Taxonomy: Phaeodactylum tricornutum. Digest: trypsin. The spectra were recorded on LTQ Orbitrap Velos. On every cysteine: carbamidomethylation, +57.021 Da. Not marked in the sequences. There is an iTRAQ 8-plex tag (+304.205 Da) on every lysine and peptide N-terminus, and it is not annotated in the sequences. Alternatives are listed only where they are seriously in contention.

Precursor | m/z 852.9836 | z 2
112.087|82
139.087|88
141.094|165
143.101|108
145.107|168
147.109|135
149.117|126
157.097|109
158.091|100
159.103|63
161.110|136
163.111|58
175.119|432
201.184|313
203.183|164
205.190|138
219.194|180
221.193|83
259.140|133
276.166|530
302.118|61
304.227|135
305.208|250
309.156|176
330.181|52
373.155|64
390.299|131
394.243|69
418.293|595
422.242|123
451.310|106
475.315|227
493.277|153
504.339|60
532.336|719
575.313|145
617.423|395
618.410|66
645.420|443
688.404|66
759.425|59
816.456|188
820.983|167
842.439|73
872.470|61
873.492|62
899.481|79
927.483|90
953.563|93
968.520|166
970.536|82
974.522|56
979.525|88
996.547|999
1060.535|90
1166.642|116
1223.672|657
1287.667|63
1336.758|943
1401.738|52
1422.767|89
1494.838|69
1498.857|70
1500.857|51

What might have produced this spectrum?
LGGIPM[+15.9949]GAIAVETR
Confidence: 0.99
Alternatives: none close

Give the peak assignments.
y_1 +R = 175.119; y_2 +T = 276.166; y_5 +AVE = 575.313; y_6 +I = 688.404; y_7 +A = 759.425; y_8 +G = 816.456; y_10 +PM[+15.9949] = 1060.535; y_13 +GGI = 1287.667; b_1 +L = 418.293; b_2 +G = 475.315; b_3 +G = 532.336; b_4 +I = 645.420; y_1-NH3 = 158.091; y_2-NH3 = 259.140; y_10-CH4SO = 996.547; y_12-CH4SO = 1166.642; y_13-CH4SO = 1223.672; b_8-CH4SO = 953.563; a_1 = 390.299; a_3 = 504.339; a_4 = 617.423; prec-CH4SO^2+ = 820.983; int PM[+15.9949]G = 302.118; int PM[+15.9949]GA = 373.155; immonium R-NH3 = 112.087

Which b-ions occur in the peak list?
b1, b2, b3 and b4.

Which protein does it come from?
Acetyl-coa carboxylase (ACC1, B7G7S4), residues 1769 to 1782.

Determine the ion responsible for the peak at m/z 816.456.
The ion y_8 gives the peak at m/z 816.456; it corresponds to the last 8 residues (GAIAVETR), charge 1+.

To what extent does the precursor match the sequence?
We calculate m/z 852.9846, so the error is -1.2 ppm.